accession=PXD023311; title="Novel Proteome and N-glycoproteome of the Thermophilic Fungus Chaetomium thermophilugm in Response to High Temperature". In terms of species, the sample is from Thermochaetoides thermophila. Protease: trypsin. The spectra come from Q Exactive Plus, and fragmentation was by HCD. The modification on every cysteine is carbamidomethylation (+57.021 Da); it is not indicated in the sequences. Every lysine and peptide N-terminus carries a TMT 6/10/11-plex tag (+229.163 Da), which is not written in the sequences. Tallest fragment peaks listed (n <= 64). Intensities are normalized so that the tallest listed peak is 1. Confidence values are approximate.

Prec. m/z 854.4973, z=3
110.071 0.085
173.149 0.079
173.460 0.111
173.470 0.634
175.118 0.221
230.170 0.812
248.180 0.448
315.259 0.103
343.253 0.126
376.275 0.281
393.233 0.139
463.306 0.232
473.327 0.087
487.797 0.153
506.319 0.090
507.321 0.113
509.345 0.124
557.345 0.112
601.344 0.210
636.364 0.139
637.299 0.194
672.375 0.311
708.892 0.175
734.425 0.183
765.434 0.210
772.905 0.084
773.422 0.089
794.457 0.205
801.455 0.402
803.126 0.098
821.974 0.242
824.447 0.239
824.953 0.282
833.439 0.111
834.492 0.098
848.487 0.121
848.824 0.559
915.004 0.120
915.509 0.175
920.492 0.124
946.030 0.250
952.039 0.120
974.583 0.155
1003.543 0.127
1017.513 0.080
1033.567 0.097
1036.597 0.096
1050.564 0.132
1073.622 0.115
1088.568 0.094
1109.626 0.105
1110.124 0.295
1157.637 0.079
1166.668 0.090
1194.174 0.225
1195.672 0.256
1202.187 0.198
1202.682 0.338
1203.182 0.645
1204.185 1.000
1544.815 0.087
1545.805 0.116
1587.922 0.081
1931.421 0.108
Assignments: 175.118 = y1 +R, 974.583 = y6, 487.797 = y6^2, 1544.815 = y11, 772.905 = y11^2, 1036.597 = y14^2 +GLK, 1110.124 = y15^2 +F, 343.253 = b1 +L, 509.345 = b5^2, 1587.922 = b10, 794.457 = b10^2, 1194.174 = b15^2, 315.259 = a1, 848.487 = parent-H2O^3, 848.824 = parent-NH3^3, 230.170 = whole tag, 1545.805 = y11+i
Possible peptides:
  LFGLKPTEQDKAELER	0.90
Mods: only the fixed ones
Mass error: -5.2 ppm
Bonds covered: 5 of 15
Protein match: Uncharacterized protein (CTHT_0029690, G0S8F4)
Residues: 40-55
Residues whose order the peaks leave open: G3-K5, P6-D10, K11-E15